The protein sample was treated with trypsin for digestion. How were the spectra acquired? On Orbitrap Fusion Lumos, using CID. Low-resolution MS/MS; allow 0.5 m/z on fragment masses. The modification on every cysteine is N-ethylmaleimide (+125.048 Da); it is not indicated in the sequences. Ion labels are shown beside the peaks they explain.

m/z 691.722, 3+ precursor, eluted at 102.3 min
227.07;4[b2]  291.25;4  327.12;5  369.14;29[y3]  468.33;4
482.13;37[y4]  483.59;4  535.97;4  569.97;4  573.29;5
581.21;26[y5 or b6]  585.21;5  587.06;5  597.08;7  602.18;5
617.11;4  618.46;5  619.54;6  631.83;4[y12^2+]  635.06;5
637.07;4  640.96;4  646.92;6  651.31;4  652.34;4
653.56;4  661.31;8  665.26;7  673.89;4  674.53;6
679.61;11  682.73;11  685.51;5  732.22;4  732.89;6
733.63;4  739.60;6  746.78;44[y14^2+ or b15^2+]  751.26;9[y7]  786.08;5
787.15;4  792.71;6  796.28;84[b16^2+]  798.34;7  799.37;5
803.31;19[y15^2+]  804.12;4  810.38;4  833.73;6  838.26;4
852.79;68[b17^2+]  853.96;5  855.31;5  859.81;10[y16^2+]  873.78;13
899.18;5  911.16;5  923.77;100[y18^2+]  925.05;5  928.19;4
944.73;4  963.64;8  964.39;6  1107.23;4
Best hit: IIGAIIMVHGDDSGLVLPPR
Estimated confidence: very strong
Modified residues: none; Formula: C93H157N25O26S; Theoretical neutral mass: 2072.1452 Da; Bond coverage: 7 of 19; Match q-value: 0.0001; Neutral mass: 2072.144 Da; Order not fixed by the main ion series: G3-A4, I6-V8, H9-S13, G14-V16, P18-R20